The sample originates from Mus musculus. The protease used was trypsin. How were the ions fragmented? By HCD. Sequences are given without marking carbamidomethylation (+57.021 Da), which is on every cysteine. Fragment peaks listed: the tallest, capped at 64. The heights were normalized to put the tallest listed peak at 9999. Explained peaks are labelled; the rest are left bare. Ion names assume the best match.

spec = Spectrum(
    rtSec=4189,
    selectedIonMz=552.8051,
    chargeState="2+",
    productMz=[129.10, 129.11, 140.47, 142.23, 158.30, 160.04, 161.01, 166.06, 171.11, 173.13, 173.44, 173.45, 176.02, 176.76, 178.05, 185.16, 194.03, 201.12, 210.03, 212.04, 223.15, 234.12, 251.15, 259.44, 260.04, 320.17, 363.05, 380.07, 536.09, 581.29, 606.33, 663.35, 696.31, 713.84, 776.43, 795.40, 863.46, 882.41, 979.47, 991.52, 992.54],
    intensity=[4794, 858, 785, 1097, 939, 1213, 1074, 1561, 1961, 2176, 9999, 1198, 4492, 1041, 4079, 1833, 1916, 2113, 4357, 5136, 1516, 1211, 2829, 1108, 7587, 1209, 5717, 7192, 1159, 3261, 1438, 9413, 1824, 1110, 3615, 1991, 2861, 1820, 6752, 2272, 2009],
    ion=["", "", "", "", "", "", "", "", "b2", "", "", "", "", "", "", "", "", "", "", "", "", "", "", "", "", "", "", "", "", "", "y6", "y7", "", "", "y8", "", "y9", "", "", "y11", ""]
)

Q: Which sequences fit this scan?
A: LGASLGSLSSGR [99%]